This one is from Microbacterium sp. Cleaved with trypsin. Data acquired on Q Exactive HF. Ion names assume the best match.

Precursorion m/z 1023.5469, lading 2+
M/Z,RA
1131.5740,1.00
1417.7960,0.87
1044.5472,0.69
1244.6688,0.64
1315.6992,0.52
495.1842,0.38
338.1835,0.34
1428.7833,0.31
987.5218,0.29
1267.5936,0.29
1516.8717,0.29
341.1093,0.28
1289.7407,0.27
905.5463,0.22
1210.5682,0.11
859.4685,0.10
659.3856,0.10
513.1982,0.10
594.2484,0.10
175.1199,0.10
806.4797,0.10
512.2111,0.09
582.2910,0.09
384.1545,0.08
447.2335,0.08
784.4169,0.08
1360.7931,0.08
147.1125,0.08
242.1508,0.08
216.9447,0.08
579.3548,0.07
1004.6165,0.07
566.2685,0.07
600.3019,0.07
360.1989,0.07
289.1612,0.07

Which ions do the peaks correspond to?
[(175.1199, "y(1)"), (289.1612, "y(3)"), (360.1989, "y(4)"), (447.2335, "y(5)"), (659.3856, "y(7)"), (859.4685, "y(9)"), (987.5218, "y(11)"), (1044.5472, "y(12)"), (1131.5740, "y(13)"), (1244.6688, "y(14)"), (1315.6992, "y(15)"), (1428.7833, "y(16)"), (600.3019, "b(7)-H2O"), (784.4169, "b(9)-H2O")]

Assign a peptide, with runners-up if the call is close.
TSALSSALALSGGAAEIVSAGGR, probability 99%
Further peaks fit a co-eluting peptide: QGDGATVGAGDLVVVQYLGVK, charge 2, m/z 1023.55; its peaks: y(1) 147.1125, y(5) 579.3548, y(7) 806.4797, y(8) 905.5463, y(9) 1004.6165, y(13) 1360.7931, y(15) 1516.8717